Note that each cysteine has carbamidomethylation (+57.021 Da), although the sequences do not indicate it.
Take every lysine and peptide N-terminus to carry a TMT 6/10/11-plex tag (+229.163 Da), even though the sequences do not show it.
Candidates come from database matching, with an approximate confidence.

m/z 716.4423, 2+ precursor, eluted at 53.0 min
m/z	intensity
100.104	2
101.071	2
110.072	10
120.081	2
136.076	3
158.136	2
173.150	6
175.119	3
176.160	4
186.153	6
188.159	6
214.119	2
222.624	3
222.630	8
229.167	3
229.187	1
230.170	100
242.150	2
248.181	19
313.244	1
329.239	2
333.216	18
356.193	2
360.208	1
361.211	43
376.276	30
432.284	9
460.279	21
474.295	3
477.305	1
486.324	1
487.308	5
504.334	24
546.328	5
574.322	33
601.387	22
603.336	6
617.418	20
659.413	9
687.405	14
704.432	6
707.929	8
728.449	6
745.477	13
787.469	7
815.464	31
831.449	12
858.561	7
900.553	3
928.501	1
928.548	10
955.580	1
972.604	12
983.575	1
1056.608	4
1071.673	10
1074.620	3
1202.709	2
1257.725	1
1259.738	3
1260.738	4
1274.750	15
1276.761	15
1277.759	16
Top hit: MVNLQIQK
Reliability: high, 99%
Modifications: only the fixed ones
Molecular formula: C58[13C]8H116N14[15N]2O16S
Bonds covered: 7 of 7
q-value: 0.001
Protein: CDGSH iron-sulfur domain-containing protein 1 (Cisd1, Q91WS0)
Residues: 44-51
Measured neutral mass: 1430.870 Da
Order taken from the database: none
Ions assigned:
101.071,immonium Q
214.119,internal-VN
230.170,tag ion
242.150,internal-LQ
333.216,a1
356.193,internal-NLQ
361.211,b1
376.276,y1
432.284,a2
460.279,b2
486.324,y2-H2O
487.308,y2-NH3
504.334,y2
546.328,a3
574.322,b3
617.418,y3
659.413,a4
687.405,b4
707.929,prec-NH3²⁺
728.449,y4-NH3
745.477,y4
787.469,a5
815.464,b5
858.561,y5
900.553,a6
928.548,b6
955.580,y6-NH3
972.604,y6
1056.608,b7
1071.673,y7

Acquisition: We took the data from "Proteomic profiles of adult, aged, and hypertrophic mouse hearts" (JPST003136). Organism of origin: Mus musculus. Conditions of this sample: strain: C57BL/6J; material: heart left ventricle. The digest was prepared with trypsin. Instrument: Q Exactive, HCD.